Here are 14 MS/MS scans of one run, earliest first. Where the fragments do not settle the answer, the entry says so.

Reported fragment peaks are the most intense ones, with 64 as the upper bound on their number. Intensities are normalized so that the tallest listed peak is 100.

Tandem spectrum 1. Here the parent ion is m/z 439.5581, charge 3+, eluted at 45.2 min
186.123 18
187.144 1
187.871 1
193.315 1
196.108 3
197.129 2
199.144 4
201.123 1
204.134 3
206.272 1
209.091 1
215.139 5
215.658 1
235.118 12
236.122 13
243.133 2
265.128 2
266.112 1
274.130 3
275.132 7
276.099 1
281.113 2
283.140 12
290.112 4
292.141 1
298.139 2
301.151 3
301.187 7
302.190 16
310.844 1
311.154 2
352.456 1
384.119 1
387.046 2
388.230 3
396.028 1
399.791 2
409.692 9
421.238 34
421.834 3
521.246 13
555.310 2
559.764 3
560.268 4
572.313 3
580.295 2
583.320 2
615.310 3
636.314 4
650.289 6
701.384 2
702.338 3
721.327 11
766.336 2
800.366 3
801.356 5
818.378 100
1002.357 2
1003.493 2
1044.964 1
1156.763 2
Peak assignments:
  521.246 y4
  650.289 y5 +E
  721.327 y6 +A
  818.378 y7 +P
  409.692 y7 2+
  1003.493 y9 +GK
  559.764 y10 2+ +D
  199.144 b2 +VV
  800.366 y7-H2O
  801.356 y7-NH3
  186.123 internal GK
  290.112 internal SW(ox)
  298.139 internal PAE
  301.151 internal DGK
  560.268 y10 2+ 13C
Peptide matches:
#1 VVDGKPAEGSW(ox)R [favoured]
Precursor neutral mass: 1315.652 Da

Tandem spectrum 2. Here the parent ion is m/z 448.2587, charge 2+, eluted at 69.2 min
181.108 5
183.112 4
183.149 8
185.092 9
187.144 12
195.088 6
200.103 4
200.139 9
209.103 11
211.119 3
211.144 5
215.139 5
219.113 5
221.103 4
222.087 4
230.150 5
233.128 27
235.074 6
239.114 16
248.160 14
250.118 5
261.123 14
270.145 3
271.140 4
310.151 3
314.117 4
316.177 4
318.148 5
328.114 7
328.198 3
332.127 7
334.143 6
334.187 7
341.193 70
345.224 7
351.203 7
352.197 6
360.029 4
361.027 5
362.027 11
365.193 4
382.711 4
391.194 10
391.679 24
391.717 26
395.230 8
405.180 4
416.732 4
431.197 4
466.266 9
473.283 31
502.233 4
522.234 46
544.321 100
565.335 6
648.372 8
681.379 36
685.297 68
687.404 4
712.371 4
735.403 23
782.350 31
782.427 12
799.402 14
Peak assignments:
  345.224 y3 +AVR
  473.283 y4 +Q
  544.321 y5 +A
  681.379 y6 +H
  341.193 y6 2+
  782.427 y7 +T
  391.717 y7 2+
  215.139 b2 +IT
  352.197 b3 +H
  328.198 y3-NH3
  382.711 y7-H2O 2+
  334.187 b3-H2O
  187.144 a2
  271.140 internal AQA
  310.151 internal THA
Peptide matches:
#1 ITHAQAVR [secure]
Protein: Penicillin-binding protein 1 (ponA, Q8KFZ4) | Protein positions: 235-242 | Precursor neutral mass: 894.503 Da

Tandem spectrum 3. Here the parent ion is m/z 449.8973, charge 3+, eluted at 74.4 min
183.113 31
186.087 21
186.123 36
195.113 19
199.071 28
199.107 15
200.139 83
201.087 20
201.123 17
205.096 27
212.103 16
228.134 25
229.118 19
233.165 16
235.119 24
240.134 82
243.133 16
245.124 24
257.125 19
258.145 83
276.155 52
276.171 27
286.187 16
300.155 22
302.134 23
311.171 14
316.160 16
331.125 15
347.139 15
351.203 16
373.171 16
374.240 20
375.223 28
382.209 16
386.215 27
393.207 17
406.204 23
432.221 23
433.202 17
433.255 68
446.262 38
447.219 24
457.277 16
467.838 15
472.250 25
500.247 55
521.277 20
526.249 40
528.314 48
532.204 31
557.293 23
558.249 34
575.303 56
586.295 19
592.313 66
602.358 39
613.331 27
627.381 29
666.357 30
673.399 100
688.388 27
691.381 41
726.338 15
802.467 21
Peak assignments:
  276.155 y2 +EK
  375.223 y3 +V
  446.262 y4 +A
  575.303 y5 +E
  688.388 y6 +I
  205.096 b2 +GF
  532.204 b5 +T(-h2o)DE
  258.145 y2-H2O
  557.293 y5-H2O
Peptide matches:
#1 GFT(-h2o)DEKIEAVEK [outside chance]
#2 GFTD(-h2o)EKIEAVEK [outside chance]
#3 GFTDE(-h2o)KIEAVEK [outside chance]
Same sequence; the site is what is uncertain.
Protein: Vitamin B12-dependent ribonucleotide reductase (CT0578, Q8KEV4) | Protein positions: 710-721 | Precursor neutral mass: 1346.670 Da

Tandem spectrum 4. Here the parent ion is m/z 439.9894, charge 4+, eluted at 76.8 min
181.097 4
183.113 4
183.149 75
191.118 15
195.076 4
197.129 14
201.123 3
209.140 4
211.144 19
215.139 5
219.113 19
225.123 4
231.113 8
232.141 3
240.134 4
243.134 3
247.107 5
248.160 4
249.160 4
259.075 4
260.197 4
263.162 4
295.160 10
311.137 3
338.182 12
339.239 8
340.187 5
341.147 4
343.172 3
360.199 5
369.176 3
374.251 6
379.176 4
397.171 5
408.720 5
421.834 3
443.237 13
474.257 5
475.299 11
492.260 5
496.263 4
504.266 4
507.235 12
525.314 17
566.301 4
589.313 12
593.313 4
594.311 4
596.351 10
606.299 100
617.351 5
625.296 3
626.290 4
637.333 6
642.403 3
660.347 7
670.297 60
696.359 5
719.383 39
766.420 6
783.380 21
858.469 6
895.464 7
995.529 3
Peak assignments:
  374.251 y3 +AKR
  475.299 y4 +T
  766.420 y6 +YQ
  895.464 y7 +E
  566.301 y9 2+ +HV
  496.263 b10 2+
Peptide matches:
#1 GIT(-h2o)ISTAHVEYQTAKR [outside chance]
#2 GITIST(-h2o)AHVEYQTAKR [outside chance]
#3 GITIS(-h2o)TAHVEYQTAKR [outside chance]
Same sequence; the site is what is uncertain.
Precursor neutral mass: 1755.928 Da

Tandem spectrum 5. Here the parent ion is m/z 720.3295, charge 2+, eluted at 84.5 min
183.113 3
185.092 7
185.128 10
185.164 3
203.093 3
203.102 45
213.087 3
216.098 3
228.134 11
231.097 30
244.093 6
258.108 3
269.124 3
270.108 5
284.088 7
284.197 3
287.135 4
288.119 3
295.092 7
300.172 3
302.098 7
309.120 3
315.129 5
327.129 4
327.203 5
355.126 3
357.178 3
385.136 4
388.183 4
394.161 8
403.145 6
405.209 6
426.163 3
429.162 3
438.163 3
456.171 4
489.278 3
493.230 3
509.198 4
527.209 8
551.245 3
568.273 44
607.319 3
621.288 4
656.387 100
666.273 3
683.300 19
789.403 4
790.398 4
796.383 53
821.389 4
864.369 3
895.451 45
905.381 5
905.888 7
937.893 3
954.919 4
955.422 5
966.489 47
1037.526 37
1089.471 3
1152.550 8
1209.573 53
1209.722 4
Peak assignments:
  405.209 y3 +TER
  568.273 y4 +Y
  683.300 y5 +D
  796.383 y6 +L
  895.451 y7 +V
  966.489 y8 +A
  1037.526 y9 +A
  1152.550 y10 +D
  1209.573 y11 +G
  231.097 b2 +TE
  288.119 b3 +G
  403.145 b4 +D
  287.135 y2-NH3
  388.183 y3-NH3
  551.245 y4-NH3
  666.273 y5-NH3
  213.087 b2-H2O
  270.108 b3-H2O
  385.136 b4-H2O
  456.171 b5-H2O
  527.209 b6-H2O
  203.102 a2
  244.093 internal GDA
  258.108 internal DAA
  284.088 internal EGD-H2O
  284.197 internal AVL
  302.098 internal EGD
  315.129 internal GDAA
  357.178 internal DAAV
  394.161 internal YTE
  493.230 internal LDYT
Peptide matches:
#1 TEGDAAVLDYTER [probable]
Protein: Histidinol dehydrogenase (hisD, Q8KEY6) | Protein positions: 41-53 | Precursor neutral mass: 1438.644 Da

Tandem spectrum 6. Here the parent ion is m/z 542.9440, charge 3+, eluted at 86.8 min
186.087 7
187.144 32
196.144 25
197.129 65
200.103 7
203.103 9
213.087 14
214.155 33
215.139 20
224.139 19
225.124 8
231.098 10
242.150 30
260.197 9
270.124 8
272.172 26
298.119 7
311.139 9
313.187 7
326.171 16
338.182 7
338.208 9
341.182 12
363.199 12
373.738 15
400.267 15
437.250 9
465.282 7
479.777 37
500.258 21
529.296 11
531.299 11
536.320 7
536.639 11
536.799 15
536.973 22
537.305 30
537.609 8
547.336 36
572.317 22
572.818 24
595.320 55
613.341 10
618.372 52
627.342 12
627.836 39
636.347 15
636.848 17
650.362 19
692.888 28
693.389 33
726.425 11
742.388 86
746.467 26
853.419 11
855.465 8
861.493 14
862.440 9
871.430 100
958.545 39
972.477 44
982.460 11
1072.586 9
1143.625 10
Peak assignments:
  363.199 y3 +TSR
  500.258 y4 +H
  613.341 y5 +I
  726.425 y6 +L
  855.465 y7 +E
  298.119 b2-NH3
Peptide matches:
#1 QWEAEKELIHTSR [uncertain]
Precursor neutral mass: 1625.810 Da

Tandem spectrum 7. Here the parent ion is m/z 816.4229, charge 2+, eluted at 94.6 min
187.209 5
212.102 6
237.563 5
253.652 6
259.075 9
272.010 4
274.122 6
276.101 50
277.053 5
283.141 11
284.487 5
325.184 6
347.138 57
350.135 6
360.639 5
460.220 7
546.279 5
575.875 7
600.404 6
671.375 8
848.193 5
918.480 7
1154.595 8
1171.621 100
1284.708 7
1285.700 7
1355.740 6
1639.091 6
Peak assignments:
  918.480 y8
  1171.621 y11 +PGV
  1284.708 y12 +I
  1355.740 y13 +A
  276.101 b2 +M(ox)Q
  347.138 b3 +A
  460.220 b4 +I
  1154.595 y11-NH3
  212.102 b2-CH4SO
  259.075 b2-NH3
  283.141 b3-CH4SO
  325.184 internal PGVA
Peptide matches:
#1 M(ox)QAIPGVAATHYISR at M+1 [probable]
Protein: Cell division protein FtsX (CT0315, Q8KFL1) | Protein positions: 72-86 | Precursor neutral mass: 1630.831 Da (M+1 peak)

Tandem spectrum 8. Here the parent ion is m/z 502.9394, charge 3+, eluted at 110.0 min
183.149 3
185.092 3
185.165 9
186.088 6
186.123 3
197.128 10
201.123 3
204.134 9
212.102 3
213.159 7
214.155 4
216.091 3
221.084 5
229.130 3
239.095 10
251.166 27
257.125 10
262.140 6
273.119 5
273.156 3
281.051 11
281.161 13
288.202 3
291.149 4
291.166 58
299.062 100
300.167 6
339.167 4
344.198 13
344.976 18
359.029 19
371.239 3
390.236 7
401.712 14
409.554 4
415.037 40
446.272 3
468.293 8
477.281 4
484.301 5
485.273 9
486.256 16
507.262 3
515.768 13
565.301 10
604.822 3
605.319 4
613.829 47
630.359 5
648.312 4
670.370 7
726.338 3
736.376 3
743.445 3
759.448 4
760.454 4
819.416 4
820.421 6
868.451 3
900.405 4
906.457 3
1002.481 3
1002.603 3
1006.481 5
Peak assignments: none made
Peptide matches: no reliable match
Precursor neutral mass: 1505.796 Da

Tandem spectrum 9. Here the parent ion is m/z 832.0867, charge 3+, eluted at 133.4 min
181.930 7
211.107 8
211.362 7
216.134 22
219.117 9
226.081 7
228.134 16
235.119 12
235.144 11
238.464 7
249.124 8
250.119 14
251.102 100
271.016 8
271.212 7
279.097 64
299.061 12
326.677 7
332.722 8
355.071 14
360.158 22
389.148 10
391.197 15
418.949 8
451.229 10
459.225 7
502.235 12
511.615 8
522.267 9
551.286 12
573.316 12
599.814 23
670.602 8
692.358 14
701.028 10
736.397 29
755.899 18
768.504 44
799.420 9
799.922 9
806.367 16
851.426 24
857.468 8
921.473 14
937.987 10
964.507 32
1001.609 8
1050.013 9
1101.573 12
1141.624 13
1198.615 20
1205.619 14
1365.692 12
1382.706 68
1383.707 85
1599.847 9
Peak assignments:
  451.229 y3 +FER
  522.267 y4 +A
  736.397 y6 +TL
  851.426 y7 +D
  964.507 y8 +L
  1101.573 y9 +H
  551.286 y9 2+
  1198.615 y10 +P
  599.814 y10 2+
  1382.706 y12 +PS
  755.899 y13 2+ +K
  799.420 y14 2+ +S
  279.097 b2 +DY
  1365.692 y12-NH3
  360.158 b3-H2O
  251.102 a2
  216.134 internal SK
  228.134 internal VQ
  235.119 internal PH
  391.197 internal YVQ
  799.922 y14 2+ 13C
  1383.707 y12 13C
Peptide matches:
#1 DYVQNYLSKPSPHLDTLAFER at M+1 [secure]
Protein: ADP-L-glycero-D-manno-heptose-6-epimerase (rfaD, Q8KCZ9) | Protein positions: 311-331 | Precursor neutral mass: 2493.238 Da (M+1 peak)

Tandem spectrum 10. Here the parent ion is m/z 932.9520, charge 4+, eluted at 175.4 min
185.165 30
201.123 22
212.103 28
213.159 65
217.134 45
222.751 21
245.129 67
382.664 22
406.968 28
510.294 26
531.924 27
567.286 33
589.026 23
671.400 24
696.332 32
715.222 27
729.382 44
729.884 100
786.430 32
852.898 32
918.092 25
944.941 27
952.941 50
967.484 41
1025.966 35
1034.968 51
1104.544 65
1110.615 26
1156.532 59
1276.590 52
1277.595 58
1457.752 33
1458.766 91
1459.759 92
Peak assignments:
  567.286 y5
  696.332 y6 +E
  967.484 y9 +GTL
  1104.544 y10 +H
  1276.590 y12 +GD
  852.898 y17 2+
  952.941 y19 2+ +AE
  1156.532 y22 2+ +PFY
  1025.966 y20-NH3 2+
  1277.595 y12 13C
Peptide matches:
#1 VSGDKLLM(ox)VLDQTPFYAESGGQVGDHGTLETAGYR at M+1 [uncertain]
Precursor neutral mass: 3727.779 Da (M+1 peak)

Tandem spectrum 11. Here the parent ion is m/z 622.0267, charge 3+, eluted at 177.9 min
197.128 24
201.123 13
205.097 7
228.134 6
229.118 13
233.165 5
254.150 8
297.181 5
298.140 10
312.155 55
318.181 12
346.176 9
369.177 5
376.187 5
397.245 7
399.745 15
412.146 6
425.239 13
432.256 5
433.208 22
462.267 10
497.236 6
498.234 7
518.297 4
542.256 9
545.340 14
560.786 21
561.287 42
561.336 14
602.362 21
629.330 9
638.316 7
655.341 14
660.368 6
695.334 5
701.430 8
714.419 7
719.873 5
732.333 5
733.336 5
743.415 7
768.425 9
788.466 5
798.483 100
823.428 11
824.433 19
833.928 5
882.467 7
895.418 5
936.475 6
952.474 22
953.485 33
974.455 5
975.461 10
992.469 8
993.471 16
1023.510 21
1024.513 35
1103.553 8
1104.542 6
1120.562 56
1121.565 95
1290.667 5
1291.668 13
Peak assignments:
  432.256 y4
  545.340 y5 +L
  602.362 y6 +G
  701.430 y7 +V
  798.483 y8 +P
  399.745 y8 2+
  542.256 b6
  655.341 b7 +L
  768.425 b8 +I
  882.467 b9 +N
  412.146 b5-NH3
  638.316 b7-NH3
  936.475 b10-NH3
  254.150 internal PVG
Peptide matches:
#1 N(deam)GANALLINALPVGLSAVR [uncertain]
#2 NGAN(deam)ALLINALPVGLSAVR [outside chance]
Same sequence; the site is what is uncertain.
Protein: Ribulose bisphosphate carboxylase-like protein (CT1772, Q8KBL4) | Protein positions: 256-274 | Precursor neutral mass: 1863.058 Da

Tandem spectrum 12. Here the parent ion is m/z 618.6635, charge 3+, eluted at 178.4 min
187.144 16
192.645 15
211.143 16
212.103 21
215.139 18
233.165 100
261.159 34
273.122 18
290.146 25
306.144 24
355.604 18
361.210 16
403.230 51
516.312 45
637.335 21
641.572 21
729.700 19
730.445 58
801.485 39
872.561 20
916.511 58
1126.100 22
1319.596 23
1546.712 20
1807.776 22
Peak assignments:
  290.146 y2 +DR
  403.230 y3 +L
  516.312 y4 +L
  730.445 y6 +LT
  801.485 y7 +A
  916.511 y8 +D
  261.159 b2 +FI
  637.335 b6
  273.122 y2-NH3
  233.165 a2
  187.144 internal IT-CO
  215.139 internal IT
  306.144 internal TGF
Peptide matches:
#1 FITGFAGATADALTLLDR at M+1 [probable]
Protein: ATP-dependent protease subunit HslV (hslV, Q8KD62) | Protein positions: 52-69 | Precursor neutral mass: 1852.969 Da (M+1 peak)

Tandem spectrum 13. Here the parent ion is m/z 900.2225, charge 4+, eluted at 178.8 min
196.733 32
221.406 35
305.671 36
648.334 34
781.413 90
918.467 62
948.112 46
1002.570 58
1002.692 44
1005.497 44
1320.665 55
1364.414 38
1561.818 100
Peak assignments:
  1561.818 y14
  781.413 y14 2+
  918.467 b8
  1005.497 b9 +S
Peptide matches:
#1 AAIYRDIDSISNVAAQFTVPNEYDKLLNSIGAK at M+1 [uncertain]
Precursor neutral mass: 3596.861 Da (M+1 peak)

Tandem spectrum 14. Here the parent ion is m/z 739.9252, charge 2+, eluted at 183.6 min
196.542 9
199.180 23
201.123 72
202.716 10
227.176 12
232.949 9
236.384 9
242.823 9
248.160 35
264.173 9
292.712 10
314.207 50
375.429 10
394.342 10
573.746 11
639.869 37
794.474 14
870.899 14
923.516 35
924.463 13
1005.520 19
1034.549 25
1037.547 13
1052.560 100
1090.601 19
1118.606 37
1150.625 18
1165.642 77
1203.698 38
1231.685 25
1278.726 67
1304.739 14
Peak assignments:
  248.160 y2 +TK
  923.516 y8
  1052.560 y9 +E
  1165.642 y10 +I
  1278.726 y11 +L
  639.869 y11 2+
  201.123 b2 +SI
  314.207 b3 +L
  1005.520 b9
  1118.606 b10 +L
  1231.685 b11 +L
  1034.549 y9-H2O
  1203.698 a11
  199.180 internal IL-CO
  227.176 internal IL
Peptide matches:
#1 SILIEELQGLLTK with a sodium ion in place of a proton (+21.982 Da) (unlocalised) [probable]
Protein: Acetyl-coenzyme A carboxylase carboxyl transferase subunit alpha (accA, Q8KG09) | Protein positions: 300-312 | Precursor neutral mass: 1477.836 Da

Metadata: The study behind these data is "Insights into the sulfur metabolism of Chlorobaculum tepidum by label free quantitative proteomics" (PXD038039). Sample species: Chlorobaculum tepidum TLS. Protease for the digest: trypsin. Peptides were fragmented with HCD.